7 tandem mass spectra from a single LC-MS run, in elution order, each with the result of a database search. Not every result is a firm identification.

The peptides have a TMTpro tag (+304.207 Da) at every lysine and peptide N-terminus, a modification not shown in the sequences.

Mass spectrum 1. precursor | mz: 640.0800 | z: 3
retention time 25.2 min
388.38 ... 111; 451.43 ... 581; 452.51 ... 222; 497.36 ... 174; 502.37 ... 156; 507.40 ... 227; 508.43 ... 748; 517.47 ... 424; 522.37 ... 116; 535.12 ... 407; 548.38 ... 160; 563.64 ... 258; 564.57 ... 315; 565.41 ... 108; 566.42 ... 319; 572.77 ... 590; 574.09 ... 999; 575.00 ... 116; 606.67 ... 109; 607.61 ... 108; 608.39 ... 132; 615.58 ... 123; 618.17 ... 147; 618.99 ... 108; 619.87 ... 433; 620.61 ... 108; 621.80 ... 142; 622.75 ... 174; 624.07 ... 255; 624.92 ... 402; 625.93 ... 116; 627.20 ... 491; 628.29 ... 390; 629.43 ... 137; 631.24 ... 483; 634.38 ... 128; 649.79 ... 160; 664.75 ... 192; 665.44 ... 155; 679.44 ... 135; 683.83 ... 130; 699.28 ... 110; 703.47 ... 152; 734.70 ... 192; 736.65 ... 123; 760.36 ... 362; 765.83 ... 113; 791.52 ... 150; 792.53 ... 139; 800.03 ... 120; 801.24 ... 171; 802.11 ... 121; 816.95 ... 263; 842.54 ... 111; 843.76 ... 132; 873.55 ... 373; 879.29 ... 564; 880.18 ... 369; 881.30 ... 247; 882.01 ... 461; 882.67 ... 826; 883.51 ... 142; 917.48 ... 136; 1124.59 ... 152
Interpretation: no confident match

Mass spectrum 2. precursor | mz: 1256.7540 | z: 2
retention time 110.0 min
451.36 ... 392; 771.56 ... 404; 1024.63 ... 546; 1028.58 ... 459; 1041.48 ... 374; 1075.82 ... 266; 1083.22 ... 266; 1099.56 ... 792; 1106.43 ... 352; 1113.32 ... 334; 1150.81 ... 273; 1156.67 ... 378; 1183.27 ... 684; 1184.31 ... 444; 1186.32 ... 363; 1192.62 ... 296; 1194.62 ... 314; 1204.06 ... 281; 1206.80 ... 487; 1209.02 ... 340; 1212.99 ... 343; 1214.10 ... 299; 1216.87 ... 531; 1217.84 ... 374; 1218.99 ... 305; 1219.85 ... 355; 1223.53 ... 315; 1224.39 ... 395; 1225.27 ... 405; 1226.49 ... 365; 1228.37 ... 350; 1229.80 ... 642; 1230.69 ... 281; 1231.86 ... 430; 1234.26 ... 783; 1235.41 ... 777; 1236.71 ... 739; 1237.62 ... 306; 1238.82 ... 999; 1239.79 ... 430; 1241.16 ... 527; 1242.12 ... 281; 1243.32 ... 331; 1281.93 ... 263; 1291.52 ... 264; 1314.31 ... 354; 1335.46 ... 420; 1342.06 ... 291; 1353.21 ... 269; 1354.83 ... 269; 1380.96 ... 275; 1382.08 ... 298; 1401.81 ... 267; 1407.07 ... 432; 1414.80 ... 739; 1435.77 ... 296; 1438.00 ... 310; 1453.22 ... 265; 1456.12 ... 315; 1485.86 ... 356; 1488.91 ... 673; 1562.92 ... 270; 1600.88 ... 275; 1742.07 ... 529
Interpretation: GPQALGPVPTAIGVSIAIDK [0.90]
Monoisotopic mass: 2511.4922 Da
Explained intensity: 12%
Cleavages seen: 5 of 19
Matched peaks:
y12: 1488.91
b8: 1024.63
y15: 1742.07
b5: 771.56
y1: 451.36
y9: 1219.85
b14: 1562.92

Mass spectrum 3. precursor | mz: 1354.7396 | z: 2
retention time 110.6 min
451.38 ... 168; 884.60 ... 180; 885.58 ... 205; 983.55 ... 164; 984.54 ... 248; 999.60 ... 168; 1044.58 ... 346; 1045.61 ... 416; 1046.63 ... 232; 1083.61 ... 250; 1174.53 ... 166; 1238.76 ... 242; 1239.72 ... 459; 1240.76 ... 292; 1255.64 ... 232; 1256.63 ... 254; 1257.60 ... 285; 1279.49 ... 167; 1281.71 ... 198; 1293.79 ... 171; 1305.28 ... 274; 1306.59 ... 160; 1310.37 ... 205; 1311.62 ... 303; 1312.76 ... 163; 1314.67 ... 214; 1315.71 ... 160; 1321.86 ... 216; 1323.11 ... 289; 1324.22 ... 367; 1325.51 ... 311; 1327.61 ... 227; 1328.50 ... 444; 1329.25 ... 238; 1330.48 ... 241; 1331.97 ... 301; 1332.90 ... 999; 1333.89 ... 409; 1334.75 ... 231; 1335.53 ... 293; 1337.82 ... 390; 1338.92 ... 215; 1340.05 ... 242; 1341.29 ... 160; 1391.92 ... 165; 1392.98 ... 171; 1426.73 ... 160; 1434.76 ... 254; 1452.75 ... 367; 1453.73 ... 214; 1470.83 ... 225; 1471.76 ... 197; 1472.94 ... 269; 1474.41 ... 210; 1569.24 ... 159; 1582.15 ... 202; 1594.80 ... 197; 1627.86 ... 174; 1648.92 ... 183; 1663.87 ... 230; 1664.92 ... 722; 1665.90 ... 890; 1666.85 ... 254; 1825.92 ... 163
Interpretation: no reliable match

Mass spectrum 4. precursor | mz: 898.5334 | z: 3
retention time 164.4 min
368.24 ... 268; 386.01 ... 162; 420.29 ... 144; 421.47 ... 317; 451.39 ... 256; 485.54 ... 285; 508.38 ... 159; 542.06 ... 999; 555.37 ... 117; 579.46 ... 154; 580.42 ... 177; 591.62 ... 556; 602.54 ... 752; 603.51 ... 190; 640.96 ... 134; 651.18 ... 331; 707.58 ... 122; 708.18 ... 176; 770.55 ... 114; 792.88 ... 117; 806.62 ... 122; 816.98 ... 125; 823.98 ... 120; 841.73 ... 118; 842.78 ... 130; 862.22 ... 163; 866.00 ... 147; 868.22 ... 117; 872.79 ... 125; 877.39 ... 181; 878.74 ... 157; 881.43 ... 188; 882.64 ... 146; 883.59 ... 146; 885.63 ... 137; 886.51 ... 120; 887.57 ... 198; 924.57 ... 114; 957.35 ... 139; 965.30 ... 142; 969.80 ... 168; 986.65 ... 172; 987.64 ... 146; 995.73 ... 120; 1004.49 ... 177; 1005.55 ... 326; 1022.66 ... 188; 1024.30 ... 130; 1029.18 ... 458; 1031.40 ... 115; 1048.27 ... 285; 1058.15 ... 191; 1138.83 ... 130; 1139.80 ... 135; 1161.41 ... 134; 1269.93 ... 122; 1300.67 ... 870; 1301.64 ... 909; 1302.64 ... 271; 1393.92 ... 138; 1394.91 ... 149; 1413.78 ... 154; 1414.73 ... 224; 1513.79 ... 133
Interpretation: LAIPAAQLVVLPYQMLLHAATR [0.90]
Monoisotopic mass: 2692.5787 Da
Explained intensity: 39%
Cleavages seen: 9 of 21
Matched peaks:
b8^2: 542.06
y11: 1300.67
b3 or y10^2: 602.54
b9^2: 591.62
y11^2: 651.18
b6^2: 421.47
y9-H2O: 1022.66
b7: 969.80
y12: 1413.78
b11+i: 1394.91
b15^2: 957.35
b11: 1393.92
y21^2 or b18^2: 1138.83
y14^2: 806.62
y12^2: 707.58
b6: 841.73
y5: 555.37
b5: 770.55

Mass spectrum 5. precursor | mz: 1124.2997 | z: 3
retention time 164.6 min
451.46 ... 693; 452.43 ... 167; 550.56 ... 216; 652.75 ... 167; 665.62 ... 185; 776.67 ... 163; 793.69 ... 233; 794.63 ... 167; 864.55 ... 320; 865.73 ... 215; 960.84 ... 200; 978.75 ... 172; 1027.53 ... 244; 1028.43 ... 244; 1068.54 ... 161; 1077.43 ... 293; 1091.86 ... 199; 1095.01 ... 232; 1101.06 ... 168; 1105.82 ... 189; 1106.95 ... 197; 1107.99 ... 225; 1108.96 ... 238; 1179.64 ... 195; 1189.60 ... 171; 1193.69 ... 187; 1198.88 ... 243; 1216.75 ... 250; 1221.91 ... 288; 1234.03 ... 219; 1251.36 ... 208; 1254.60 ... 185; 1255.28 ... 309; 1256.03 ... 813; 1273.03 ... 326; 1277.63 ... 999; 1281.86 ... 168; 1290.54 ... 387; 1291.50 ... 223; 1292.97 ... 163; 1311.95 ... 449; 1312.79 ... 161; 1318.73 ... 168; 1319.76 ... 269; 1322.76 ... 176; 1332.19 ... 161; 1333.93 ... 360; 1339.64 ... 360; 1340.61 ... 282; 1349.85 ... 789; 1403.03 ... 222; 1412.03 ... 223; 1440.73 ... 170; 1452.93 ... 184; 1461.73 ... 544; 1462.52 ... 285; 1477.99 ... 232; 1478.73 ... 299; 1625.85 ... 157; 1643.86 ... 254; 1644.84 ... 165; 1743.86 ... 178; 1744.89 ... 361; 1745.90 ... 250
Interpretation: VTLSALDTSESSFTPLVVIELAQDVK [0.90]
Monoisotopic mass: 3369.8780 Da
Explained intensity: 20%
Cleavages seen: 10 of 25
Matched peaks:
y1: 451.46
y22^2: 1333.93
y5: 864.55
b17^2: 1027.53
y4: 793.69
y2: 550.56
y5+i: 865.73
b8: 1105.82
b21^2: 1254.60
y3: 665.62
b14: 1743.86
y9: 1318.73
y1+i: 452.43
b5: 776.67

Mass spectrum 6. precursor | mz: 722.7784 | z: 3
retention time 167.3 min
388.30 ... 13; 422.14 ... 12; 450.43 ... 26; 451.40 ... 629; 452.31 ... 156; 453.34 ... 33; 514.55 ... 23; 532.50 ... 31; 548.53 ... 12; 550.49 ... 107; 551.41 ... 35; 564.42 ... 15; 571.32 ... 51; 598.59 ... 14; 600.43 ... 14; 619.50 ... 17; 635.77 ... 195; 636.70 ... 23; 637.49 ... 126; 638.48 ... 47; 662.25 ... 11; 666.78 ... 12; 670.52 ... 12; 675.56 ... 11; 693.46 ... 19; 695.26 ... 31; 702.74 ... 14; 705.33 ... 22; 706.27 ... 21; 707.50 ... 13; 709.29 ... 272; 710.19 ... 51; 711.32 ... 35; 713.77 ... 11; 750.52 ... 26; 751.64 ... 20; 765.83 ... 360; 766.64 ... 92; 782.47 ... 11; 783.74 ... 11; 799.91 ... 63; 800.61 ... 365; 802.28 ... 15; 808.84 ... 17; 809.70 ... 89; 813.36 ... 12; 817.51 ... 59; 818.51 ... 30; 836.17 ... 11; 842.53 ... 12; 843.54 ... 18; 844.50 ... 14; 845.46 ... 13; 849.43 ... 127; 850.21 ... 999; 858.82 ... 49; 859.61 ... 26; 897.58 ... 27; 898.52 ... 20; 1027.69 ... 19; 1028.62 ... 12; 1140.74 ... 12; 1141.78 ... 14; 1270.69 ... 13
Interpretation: FQAVVALAVGRLADK [0.30]
Matched peaks:
y1: 451.40
b13^2: 800.61
b12^2: 765.83
y11^2 or b11^2: 709.29
y3: 637.49
b14^2: 858.82
y3+i: 638.48

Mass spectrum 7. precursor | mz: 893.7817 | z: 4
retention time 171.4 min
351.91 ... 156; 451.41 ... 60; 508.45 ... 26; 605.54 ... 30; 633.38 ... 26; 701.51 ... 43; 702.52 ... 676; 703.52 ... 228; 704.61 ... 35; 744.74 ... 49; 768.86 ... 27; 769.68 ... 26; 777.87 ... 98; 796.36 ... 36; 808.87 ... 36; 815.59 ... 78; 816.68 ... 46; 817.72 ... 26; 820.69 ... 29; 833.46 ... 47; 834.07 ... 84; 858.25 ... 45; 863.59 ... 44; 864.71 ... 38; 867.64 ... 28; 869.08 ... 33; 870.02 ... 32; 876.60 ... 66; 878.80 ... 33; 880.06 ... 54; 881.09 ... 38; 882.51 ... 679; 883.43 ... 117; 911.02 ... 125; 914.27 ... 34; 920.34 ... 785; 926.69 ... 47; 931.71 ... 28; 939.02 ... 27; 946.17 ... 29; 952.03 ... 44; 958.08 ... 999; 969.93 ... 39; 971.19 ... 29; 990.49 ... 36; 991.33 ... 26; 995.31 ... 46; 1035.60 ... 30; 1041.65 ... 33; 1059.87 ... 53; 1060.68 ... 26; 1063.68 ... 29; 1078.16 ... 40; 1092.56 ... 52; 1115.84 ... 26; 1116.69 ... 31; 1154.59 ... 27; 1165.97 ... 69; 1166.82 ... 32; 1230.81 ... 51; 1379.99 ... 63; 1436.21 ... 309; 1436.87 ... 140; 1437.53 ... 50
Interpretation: LTEVKDELEPLLELVEQGIIPPGK [0.99]
Monoisotopic mass: 3571.0946 Da
Explained intensity: 30%
Cleavages seen: 8 of 23
Matched peaks:
y4: 702.52
b20^2: 1436.21
y4+i: 703.52
y4^2: 351.91
y11-H2O: 1436.87
y5: 815.59
b15^2: 1165.97
y1: 451.41
b13^2: 1059.87
y5+i: 816.68
b12^2: 995.31
y3: 605.54
y2: 508.45

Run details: The sample material stems from Homo sapiens. HEK293T cells were subjected to Torin1 treatment or withdrawal of single amino acids, and newly synthesized proteins were labelled with azidohomoalanine, enriched on streptavidin and quantified by TMTpro 16plex. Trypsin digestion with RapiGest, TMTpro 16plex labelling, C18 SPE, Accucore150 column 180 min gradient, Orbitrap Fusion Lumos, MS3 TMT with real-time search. Sample conditions: strain: HEK293T; material: cultured cells; extract: AHA-labelled newly synthesized proteins, streptavidin enrichment. The proteins had been digested by trypsin. Fragmentation by CID; spectra measured on Orbitrap Fusion Lumos. Fragments were measured at unit resolution, so match them within 0.5 m/z.